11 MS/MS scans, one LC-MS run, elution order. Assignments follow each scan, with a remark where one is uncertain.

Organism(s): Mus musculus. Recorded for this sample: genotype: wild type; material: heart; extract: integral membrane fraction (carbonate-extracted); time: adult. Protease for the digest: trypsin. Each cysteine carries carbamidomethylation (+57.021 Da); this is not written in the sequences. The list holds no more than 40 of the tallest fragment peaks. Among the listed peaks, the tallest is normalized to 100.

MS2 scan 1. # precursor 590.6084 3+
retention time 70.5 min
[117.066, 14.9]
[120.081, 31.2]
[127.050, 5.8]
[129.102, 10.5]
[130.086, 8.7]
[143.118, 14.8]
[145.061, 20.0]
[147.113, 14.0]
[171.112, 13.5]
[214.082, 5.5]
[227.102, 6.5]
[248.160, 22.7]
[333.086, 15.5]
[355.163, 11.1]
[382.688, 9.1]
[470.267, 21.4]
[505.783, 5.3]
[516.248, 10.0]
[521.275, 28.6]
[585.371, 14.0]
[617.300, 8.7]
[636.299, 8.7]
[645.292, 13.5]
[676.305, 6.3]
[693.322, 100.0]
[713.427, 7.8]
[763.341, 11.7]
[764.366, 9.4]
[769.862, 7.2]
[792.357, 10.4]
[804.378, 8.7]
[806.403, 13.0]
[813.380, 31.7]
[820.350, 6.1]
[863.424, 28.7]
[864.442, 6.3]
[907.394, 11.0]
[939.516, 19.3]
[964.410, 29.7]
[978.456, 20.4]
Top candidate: GSSQREFN[+0.9840]GLGDCLTK - 99%
Annotation:
[117.066, 14.9] (a2+)
[120.081, 31.2] (imm. F)
[127.050, 5.8] (b2-H2O+)
[129.102, 10.5] (y1-H2O+)
[130.086, 8.7] (y1-NH3+)
[143.118, 14.8] (internal GL-CO)
[145.061, 20.0] (b2+)
[147.113, 14.0] (y1+)
[171.112, 13.5] (internal GL)
[214.082, 5.5] (b3-H2O+)
[227.102, 6.5] (?)
[248.160, 22.7] (y2+)
[333.086, 15.5] (internal GDC)
[355.163, 11.1] (?)
[382.688, 9.1] (?)
[470.267, 21.4] (?)
[505.783, 5.3] (?)
[516.248, 10.0] (b5+)
[521.275, 28.6] (y4+)
[585.371, 14.0] (?)
[617.300, 8.7] (a6+)
[636.299, 8.7] (y5+)
[645.292, 13.5] (b6+)
[676.305, 6.3] (y6-NH3+)
[693.322, 100.0] (y6+)
[713.427, 7.8] (?)
[763.341, 11.7] (?)
[764.366, 9.4] (a7+)
[769.862, 7.2] (y13++)
[792.357, 10.4] (b7+)
[804.378, 8.7] (y14-H2O++)
[806.403, 13.0] (y7+)
[813.380, 31.7] (y14++)
[820.350, 6.1] (?)
[863.424, 28.7] (y8+)
[864.442, 6.3] (?)
[907.394, 11.0] (b8+)
[939.516, 19.3] (?)
[964.410, 29.7] (b9+)
[978.456, 20.4] (y9+)

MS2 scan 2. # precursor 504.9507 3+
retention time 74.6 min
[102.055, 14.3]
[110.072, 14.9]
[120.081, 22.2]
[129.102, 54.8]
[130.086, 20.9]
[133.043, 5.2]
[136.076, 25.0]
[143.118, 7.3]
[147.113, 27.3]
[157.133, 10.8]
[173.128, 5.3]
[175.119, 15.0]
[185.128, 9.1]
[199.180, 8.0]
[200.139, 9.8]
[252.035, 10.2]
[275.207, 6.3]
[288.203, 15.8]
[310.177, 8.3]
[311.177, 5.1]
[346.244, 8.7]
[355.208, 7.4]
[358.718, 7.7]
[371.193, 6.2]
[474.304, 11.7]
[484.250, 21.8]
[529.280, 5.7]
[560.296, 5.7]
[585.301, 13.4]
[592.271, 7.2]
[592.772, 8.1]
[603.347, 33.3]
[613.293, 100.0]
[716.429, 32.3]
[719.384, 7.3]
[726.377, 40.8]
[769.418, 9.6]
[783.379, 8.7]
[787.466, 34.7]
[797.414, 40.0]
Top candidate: [+27.9949]-RVAEELALEQAKK - 85%; or something unlisted - 15%
Annotation:
[102.055, 14.3] (imm. E)
[110.072, 14.9] (?)
[120.081, 22.2] (?)
[129.102, 54.8] (y1-H2O+)
[130.086, 20.9] (y1-NH3+)
[133.043, 5.2] (?)
[136.076, 25.0] (?)
[143.118, 7.3] (?)
[147.113, 27.3] (y1+)
[157.133, 10.8] (internal LA-CO)
[173.128, 5.3] (?)
[175.119, 15.0] (?)
[185.128, 9.1] (internal LA)
[199.180, 8.0] (?)
[200.139, 9.8] (internal AK)
[252.035, 10.2] (?)
[275.207, 6.3] (y2+)
[288.203, 15.8] (?)
[310.177, 8.3] (?)
[311.177, 5.1] (?)
[346.244, 8.7] (y3+)
[355.208, 7.4] (b3+)
[358.718, 7.7] (y6++)
[371.193, 6.2] (internal LEQ)
[474.304, 11.7] (y4+)
[484.250, 21.8] (b4+)
[529.280, 5.7] (?)
[560.296, 5.7] (?)
[585.301, 13.4] (a5+)
[592.271, 7.2] (?)
[592.772, 8.1] (?)
[603.347, 33.3] (y5+)
[613.293, 100.0] (b5+)
[716.429, 32.3] (y6+)
[719.384, 7.3] (?)
[726.377, 40.8] (b6+)
[769.418, 9.6] (a7+)
[783.379, 8.7] (?)
[787.466, 34.7] (y7+)
[797.414, 40.0] (b7+)

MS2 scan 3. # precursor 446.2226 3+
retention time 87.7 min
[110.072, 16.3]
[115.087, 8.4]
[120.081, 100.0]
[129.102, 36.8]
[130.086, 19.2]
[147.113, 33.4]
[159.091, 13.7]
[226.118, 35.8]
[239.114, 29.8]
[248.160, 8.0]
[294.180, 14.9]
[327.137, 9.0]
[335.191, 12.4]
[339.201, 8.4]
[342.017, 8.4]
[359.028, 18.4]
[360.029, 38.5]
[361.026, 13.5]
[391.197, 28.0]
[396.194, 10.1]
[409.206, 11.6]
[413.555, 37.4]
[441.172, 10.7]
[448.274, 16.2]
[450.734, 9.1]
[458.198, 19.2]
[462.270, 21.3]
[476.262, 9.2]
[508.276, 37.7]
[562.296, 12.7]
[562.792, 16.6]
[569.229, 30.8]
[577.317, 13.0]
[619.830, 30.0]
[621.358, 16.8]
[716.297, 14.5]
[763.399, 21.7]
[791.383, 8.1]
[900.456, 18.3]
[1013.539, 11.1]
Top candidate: THSDQFLVS[+27.9949]FK - 90%
Annotation:
[110.072, 16.3] (imm. H)
[115.087, 8.4] (?)
[120.081, 100.0] (imm. F)
[129.102, 36.8] (y1-H2O+)
[130.086, 19.2] (y1-NH3+)
[147.113, 33.4] (y1+)
[159.091, 13.7] (?)
[226.118, 35.8] (?)
[239.114, 29.8] (b2+)
[248.160, 8.0] (?)
[294.180, 14.9] (y2+)
[327.137, 9.0] (?)
[335.191, 12.4] (?)
[339.201, 8.4] (?)
[342.017, 8.4] (?)
[359.028, 18.4] (?)
[360.029, 38.5] (?)
[361.026, 13.5] (?)
[391.197, 28.0] (y3-H2O+)
[396.194, 10.1] (?)
[409.206, 11.6] (y3+)
[413.555, 37.4] (?)
[441.172, 10.7] (b4+)
[448.274, 16.2] (?)
[450.734, 9.1] (?)
[458.198, 19.2] (?)
[462.270, 21.3] (?)
[476.262, 9.2] (?)
[508.276, 37.7] (y4+)
[562.296, 12.7] (?)
[562.792, 16.6] (?)
[569.229, 30.8] (b5+)
[577.317, 13.0] (?)
[619.830, 30.0] (?)
[621.358, 16.8] (y5+)
[716.297, 14.5] (b6+)
[763.399, 21.7] (?)
[791.383, 8.1] (?)
[900.456, 18.3] (?)
[1013.539, 11.1] (?)

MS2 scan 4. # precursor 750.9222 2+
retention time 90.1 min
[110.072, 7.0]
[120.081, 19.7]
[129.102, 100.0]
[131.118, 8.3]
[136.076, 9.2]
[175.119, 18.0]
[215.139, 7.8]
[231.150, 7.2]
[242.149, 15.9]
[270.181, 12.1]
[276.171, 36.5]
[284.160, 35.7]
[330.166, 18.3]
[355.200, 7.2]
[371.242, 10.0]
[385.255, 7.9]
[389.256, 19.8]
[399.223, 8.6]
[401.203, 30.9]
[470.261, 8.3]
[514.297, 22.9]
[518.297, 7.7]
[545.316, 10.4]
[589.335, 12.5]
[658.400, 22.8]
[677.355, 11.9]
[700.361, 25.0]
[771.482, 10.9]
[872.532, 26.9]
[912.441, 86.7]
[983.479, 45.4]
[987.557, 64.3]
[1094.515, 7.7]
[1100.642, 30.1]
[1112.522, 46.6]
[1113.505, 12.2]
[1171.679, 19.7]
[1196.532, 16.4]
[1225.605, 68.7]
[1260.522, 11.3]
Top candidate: [+27.9949]-TSIAIDTIINQKR - 40%; or TS[+27.9949]IAIDTIINQKR - 30%; or T[+27.9949]SIAIDTIINQKR - 15%
The fragments leave the site open.
Annotation under the best match:
[110.072, 7.0] (?)
[120.081, 19.7] (?)
[129.102, 100.0] (?)
[131.118, 8.3] (?)
[136.076, 9.2] (?)
[175.119, 18.0] (y1+)
[215.139, 7.8] (?)
[231.150, 7.2] (?)
[242.149, 15.9] (?)
[270.181, 12.1] (?)
[276.171, 36.5] (?)
[284.160, 35.7] (?)
[330.166, 18.3] (b3+)
[355.200, 7.2] (?)
[371.242, 10.0] (?)
[385.255, 7.9] (?)
[389.256, 19.8] (?)
[399.223, 8.6] (?)
[401.203, 30.9] (b4+)
[470.261, 8.3] (?)
[514.297, 22.9] (?)
[518.297, 7.7] (?)
[545.316, 10.4] (y4+)
[589.335, 12.5] (?)
[658.400, 22.8] (y5+)
[677.355, 11.9] (?)
[700.361, 25.0] (?)
[771.482, 10.9] (y6+)
[872.532, 26.9] (y7+)
[912.441, 86.7] (?)
[983.479, 45.4] (?)
[987.557, 64.3] (y8+)
[1094.515, 7.7] (?)
[1100.642, 30.1] (y9+)
[1112.522, 46.6] (?)
[1113.505, 12.2] (?)
[1171.679, 19.7] (y10+)
[1196.532, 16.4] (?)
[1225.605, 68.7] (?)
[1260.522, 11.3] (?)

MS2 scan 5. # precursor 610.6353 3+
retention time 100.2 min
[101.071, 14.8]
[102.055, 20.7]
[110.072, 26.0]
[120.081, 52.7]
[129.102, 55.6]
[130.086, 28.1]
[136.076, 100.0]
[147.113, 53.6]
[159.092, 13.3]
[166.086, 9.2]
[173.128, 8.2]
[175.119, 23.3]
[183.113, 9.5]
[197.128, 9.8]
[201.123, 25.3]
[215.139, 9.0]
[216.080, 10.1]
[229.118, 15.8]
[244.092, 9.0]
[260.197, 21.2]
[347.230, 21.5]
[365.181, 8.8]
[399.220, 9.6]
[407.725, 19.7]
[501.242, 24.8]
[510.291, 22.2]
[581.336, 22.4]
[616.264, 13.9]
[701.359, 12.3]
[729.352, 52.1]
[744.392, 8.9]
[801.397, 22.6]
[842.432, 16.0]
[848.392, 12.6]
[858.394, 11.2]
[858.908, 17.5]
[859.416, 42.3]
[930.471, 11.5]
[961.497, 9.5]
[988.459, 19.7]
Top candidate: IDTRNELES[+27.9949]YAYSLK - 90%
Annotation:
[101.071, 14.8] (?)
[102.055, 20.7] (imm. E)
[110.072, 26.0] (?)
[120.081, 52.7] (?)
[129.102, 55.6] (y1-H2O+)
[130.086, 28.1] (y1-NH3+)
[136.076, 100.0] (imm. Y)
[147.113, 53.6] (y1+)
[159.092, 13.3] (?)
[166.086, 9.2] (?)
[173.128, 8.2] (?)
[175.119, 23.3] (?)
[183.113, 9.5] (?)
[197.128, 9.8] (?)
[201.123, 25.3] (a2+)
[215.139, 9.0] (?)
[216.080, 10.1] (?)
[229.118, 15.8] (b2+)
[244.092, 9.0] (internal NE)
[260.197, 21.2] (y2+)
[347.230, 21.5] (y3+)
[365.181, 8.8] (b6++)
[399.220, 9.6] (?)
[407.725, 19.7] (?)
[501.242, 24.8] (internal TRNE)
[510.291, 22.2] (y4+)
[581.336, 22.4] (y5+)
[616.264, 13.9] (?)
[701.359, 12.3] (a6+)
[729.352, 52.1] (b6+)
[744.392, 8.9] (y6+)
[801.397, 22.6] (y13++)
[842.432, 16.0] (b7+)
[848.392, 12.6] (?)
[858.394, 11.2] (?)
[858.908, 17.5] (y14++)
[859.416, 42.3] (y7+)
[930.471, 11.5] (?)
[961.497, 9.5] (?)
[988.459, 19.7] (y8+)

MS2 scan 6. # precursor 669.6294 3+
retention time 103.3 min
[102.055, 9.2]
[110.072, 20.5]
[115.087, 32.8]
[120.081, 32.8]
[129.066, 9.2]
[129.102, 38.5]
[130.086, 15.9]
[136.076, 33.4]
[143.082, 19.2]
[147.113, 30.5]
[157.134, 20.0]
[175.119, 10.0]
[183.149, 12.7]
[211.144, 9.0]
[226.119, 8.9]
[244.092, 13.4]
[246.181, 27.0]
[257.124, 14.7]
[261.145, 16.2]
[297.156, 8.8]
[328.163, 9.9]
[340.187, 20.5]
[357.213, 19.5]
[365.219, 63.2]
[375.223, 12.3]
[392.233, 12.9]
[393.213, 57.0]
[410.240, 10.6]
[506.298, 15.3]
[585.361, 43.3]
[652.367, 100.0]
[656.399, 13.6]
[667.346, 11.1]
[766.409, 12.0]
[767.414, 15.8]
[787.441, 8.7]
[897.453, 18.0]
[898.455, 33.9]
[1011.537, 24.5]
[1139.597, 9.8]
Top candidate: AANEAGYFNEEMAPIEVK plus an aluminium ion in place of three protons (+23.958 Da), site not determined - 40%; or something unlisted - 60%
Annotation:
[102.055, 9.2] (imm. E)
[110.072, 20.5] (?)
[115.087, 32.8] (a2+)
[120.081, 32.8] (imm. F)
[129.066, 9.2] (?)
[129.102, 38.5] (y1-H2O+)
[130.086, 15.9] (y1-NH3+)
[136.076, 33.4] (imm. Y)
[143.082, 19.2] (b2+)
[147.113, 30.5] (y1+)
[157.134, 20.0] (?)
[175.119, 10.0] (?)
[183.149, 12.7] (?)
[211.144, 9.0] (?)
[226.119, 8.9] (?)
[244.092, 13.4] (?)
[246.181, 27.0] (y2+)
[257.124, 14.7] (b3+)
[261.145, 16.2] (?)
[297.156, 8.8] (?)
[328.163, 9.9] (?)
[340.187, 20.5] (internal PIE)
[357.213, 19.5] (y3-H2O+)
[365.219, 63.2] (?)
[375.223, 12.3] (y3+)
[392.233, 12.9] (?)
[393.213, 57.0] (?)
[410.240, 10.6] (?)
[506.298, 15.3] (?)
[585.361, 43.3] (y5+)
[652.367, 100.0] (?)
[656.399, 13.6] (y6+)
[667.346, 11.1] (?)
[766.409, 12.0] (?)
[767.414, 15.8] (?)
[787.441, 8.7] (y7+)
[897.453, 18.0] (?)
[898.455, 33.9] (?)
[1011.537, 24.5] (?)
[1139.597, 9.8] (?)

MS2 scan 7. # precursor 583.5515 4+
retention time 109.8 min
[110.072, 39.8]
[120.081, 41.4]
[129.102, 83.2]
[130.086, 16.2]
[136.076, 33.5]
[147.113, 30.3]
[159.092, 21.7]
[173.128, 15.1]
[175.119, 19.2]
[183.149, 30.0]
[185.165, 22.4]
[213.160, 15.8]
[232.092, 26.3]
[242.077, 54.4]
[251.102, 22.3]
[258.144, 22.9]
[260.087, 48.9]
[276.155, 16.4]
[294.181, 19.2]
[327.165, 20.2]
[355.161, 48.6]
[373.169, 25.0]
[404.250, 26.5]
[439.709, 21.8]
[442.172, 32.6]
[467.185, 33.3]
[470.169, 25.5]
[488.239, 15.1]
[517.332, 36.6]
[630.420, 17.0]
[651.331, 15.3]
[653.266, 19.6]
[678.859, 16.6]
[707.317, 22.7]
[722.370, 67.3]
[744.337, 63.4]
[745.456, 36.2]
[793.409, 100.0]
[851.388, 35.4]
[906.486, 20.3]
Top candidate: [+27.9949]-ETAHWKPPPWNDVDILKEK - 60%; or ET[+27.9949]AHWKPPPWNDVDILKEK - 25%; or something unlisted - 15%
The fragments leave the site open.
Annotation under the best match:
[110.072, 39.8] (imm. H)
[120.081, 41.4] (?)
[129.102, 83.2] (y1-H2O+)
[130.086, 16.2] (y1-NH3+)
[136.076, 33.5] (?)
[147.113, 30.3] (y1+)
[159.092, 21.7] (imm. W)
[173.128, 15.1] (?)
[175.119, 19.2] (?)
[183.149, 30.0] (?)
[185.165, 22.4] (?)
[213.160, 15.8] (?)
[232.092, 26.3] (?)
[242.077, 54.4] (?)
[251.102, 22.3] (?)
[258.144, 22.9] (y2-H2O+)
[260.087, 48.9] (?)
[276.155, 16.4] (y2+)
[294.181, 19.2] (?)
[327.165, 20.2] (?)
[355.161, 48.6] (?)
[373.169, 25.0] (?)
[404.250, 26.5] (y3+)
[439.709, 21.8] (b7++)
[442.172, 32.6] (?)
[467.185, 33.3] (b4+)
[470.169, 25.5] (?)
[488.239, 15.1] (b8++)
[517.332, 36.6] (y4+)
[630.420, 17.0] (y5+)
[651.331, 15.3] (?)
[653.266, 19.6] (b5+)
[678.859, 16.6] (y11++)
[707.317, 22.7] (internal PPPWND)
[722.370, 67.3] (?)
[744.337, 63.4] (b12++)
[745.456, 36.2] (y6+)
[793.409, 100.0] (?)
[851.388, 35.4] (b14++)
[906.486, 20.3] (?)

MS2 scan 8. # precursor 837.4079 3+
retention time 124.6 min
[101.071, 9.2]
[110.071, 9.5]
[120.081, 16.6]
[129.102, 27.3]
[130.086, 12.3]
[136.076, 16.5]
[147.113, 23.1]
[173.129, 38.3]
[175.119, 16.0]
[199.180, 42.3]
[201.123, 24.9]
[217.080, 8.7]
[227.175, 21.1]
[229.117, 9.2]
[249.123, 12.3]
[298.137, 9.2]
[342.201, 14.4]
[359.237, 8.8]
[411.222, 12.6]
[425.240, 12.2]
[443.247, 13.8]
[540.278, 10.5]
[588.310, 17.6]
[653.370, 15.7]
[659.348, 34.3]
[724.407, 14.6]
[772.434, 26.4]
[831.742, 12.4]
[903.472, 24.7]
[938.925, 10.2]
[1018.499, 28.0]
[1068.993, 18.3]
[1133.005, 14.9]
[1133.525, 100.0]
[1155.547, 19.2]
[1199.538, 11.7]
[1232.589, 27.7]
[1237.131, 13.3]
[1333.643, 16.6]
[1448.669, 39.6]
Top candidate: unassigned

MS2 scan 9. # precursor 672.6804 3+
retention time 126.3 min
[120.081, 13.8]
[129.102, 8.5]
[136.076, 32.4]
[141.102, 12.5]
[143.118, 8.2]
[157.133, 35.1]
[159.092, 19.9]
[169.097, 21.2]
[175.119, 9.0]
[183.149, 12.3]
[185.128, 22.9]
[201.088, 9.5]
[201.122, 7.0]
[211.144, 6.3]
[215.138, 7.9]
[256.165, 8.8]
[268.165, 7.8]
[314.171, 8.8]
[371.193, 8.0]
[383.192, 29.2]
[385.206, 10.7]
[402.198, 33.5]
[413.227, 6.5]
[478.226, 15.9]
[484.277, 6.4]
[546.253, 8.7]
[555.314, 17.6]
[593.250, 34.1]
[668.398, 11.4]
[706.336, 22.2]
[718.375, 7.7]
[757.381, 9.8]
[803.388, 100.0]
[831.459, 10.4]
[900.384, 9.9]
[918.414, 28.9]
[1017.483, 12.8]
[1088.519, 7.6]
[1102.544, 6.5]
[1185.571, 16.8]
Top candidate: AIAELGIYPAVDPLDSTS[+27.9949]R - 35%; or AIAELGIYPAVDPLDS[+27.9949]TSR - 35%; or AIAELGIYPAVDPLDST[+27.9949]SR - 20%
The fragments leave the site open.
Annotation under the best match:
[120.081, 13.8] (?)
[129.102, 8.5] (?)
[136.076, 32.4] (imm. Y)
[141.102, 12.5] (internal PA-CO)
[143.118, 8.2] (?)
[157.133, 35.1] (a2+)
[159.092, 19.9] (?)
[169.097, 21.2] (internal PA)
[175.119, 9.0] (y1+)
[183.149, 12.3] (internal PL-CO)
[185.128, 22.9] (b2+)
[201.088, 9.5] (internal AE)
[201.122, 7.0] (?)
[211.144, 6.3] (internal PL)
[215.138, 7.9] (?)
[256.165, 8.8] (b3+)
[268.165, 7.8] (internal PAV)
[314.171, 8.8] (internal IAE)
[371.193, 8.0] (internal AELG)
[383.192, 29.2] (internal PAVD)
[385.206, 10.7] (b4+)
[402.198, 33.5] (y7++)
[413.227, 6.5] (?)
[478.226, 15.9] (y4+)
[484.277, 6.4] (?)
[546.253, 8.7] (?)
[555.314, 17.6] (b6+)
[593.250, 34.1] (y5+)
[668.398, 11.4] (b7+)
[706.336, 22.2] (y6+)
[718.375, 7.7] (?)
[757.381, 9.8] (?)
[803.388, 100.0] (y7+)
[831.459, 10.4] (b8+)
[900.384, 9.9] (?)
[918.414, 28.9] (y8+)
[1017.483, 12.8] (y9+)
[1088.519, 7.6] (y10+)
[1102.544, 6.5] (?)
[1185.571, 16.8] (y11+)

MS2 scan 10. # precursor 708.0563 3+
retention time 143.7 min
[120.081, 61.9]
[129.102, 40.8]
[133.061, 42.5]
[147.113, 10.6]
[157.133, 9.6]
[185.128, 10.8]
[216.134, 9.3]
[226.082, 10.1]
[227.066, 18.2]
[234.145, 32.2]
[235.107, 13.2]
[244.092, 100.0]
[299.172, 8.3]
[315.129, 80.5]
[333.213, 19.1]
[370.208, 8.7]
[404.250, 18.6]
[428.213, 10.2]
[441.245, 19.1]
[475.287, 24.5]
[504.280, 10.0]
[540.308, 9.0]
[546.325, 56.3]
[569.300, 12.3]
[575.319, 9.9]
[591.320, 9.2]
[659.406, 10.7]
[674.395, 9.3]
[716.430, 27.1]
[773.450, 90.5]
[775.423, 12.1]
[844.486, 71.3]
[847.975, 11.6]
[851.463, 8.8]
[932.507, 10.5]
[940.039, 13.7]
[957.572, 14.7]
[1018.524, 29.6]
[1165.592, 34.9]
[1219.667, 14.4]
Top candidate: DQALSFLKDFLAGGIAAAVSK - 99%
Annotation:
[120.081, 61.9] (imm. F)
[129.102, 40.8] (y1-H2O+)
[133.061, 42.5] (?)
[147.113, 10.6] (y1+)
[157.133, 9.6] (internal AL-CO)
[185.128, 10.8] (internal AL)
[216.134, 9.3] (y2-H2O+)
[226.082, 10.1] (b2-H2O+)
[227.066, 18.2] (b2-NH3+)
[234.145, 32.2] (y2+)
[235.107, 13.2] (internal SF)
[244.092, 100.0] (b2+)
[299.172, 8.3] (internal LAGG)
[315.129, 80.5] (b3+)
[333.213, 19.1] (y3+)
[370.208, 8.7] (?)
[404.250, 18.6] (y4+)
[428.213, 10.2] (b4+)
[441.245, 19.1] (?)
[475.287, 24.5] (y5+)
[504.280, 10.0] (internal FLKD)
[540.308, 9.0] (?)
[546.325, 56.3] (y6+)
[569.300, 12.3] (?)
[575.319, 9.9] (?)
[591.320, 9.2] (?)
[659.406, 10.7] (y7+)
[674.395, 9.3] (?)
[716.430, 27.1] (y8+)
[773.450, 90.5] (y9+)
[775.423, 12.1] (?)
[844.486, 71.3] (y10+)
[847.975, 11.6] (y17++)
[851.463, 8.8] (?)
[932.507, 10.5] (?)
[940.039, 13.7] (y19++)
[957.572, 14.7] (y11+)
[1018.524, 29.6] (b9+)
[1165.592, 34.9] (b10+)
[1219.667, 14.4] (y13+)

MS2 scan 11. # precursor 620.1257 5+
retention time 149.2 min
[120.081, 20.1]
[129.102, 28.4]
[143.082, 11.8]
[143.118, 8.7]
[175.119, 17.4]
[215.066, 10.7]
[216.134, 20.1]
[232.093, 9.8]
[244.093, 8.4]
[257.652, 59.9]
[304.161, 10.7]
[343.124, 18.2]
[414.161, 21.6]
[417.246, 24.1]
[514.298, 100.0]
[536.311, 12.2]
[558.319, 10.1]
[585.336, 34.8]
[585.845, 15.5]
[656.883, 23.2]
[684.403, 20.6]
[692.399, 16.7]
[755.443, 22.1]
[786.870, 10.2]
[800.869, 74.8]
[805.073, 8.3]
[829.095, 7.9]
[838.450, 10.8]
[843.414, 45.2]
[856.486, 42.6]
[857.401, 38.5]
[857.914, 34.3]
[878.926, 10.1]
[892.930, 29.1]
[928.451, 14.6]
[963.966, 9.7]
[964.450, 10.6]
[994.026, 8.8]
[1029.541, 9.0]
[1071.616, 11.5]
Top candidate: GDQALS[+79.9663]FLKDFLAGGIAAAVSKTAVAPIER - 70%; or something unlisted - 30%
Annotation:
[120.081, 20.1] (imm. F)
[129.102, 28.4] (?)
[143.082, 11.8] (internal AA)
[143.118, 8.7] (?)
[175.119, 17.4] (y1+)
[215.066, 10.7] (?)
[216.134, 20.1] (internal SK)
[232.093, 9.8] (?)
[244.093, 8.4] (internal DQ)
[257.652, 59.9] (y4++)
[304.161, 10.7] (y2+)
[343.124, 18.2] (?)
[414.161, 21.6] (?)
[417.246, 24.1] (y3+)
[514.298, 100.0] (y4+)
[536.311, 12.2] (y10++)
[558.319, 10.1] (?)
[585.336, 34.8] (y5+)
[585.845, 15.5] (y11++)
[656.883, 23.2] (y13++)
[684.403, 20.6] (y6+)
[692.399, 16.7] (y14++)
[755.443, 22.1] (y7+)
[786.870, 10.2] (?)
[800.869, 74.8] (b15++)
[805.073, 8.3] (b24+++)
[829.095, 7.9] (?)
[838.450, 10.8] (?)
[843.414, 45.2] (?)
[856.486, 42.6] (y8+)
[857.401, 38.5] (?)
[857.914, 34.3] (?)
[878.926, 10.1] (?)
[892.930, 29.1] (b17++)
[928.451, 14.6] (b18++)
[963.966, 9.7] (b19++)
[964.450, 10.6] (?)
[994.026, 8.8] (?)
[1029.541, 9.0] (?)
[1071.616, 11.5] (y10+)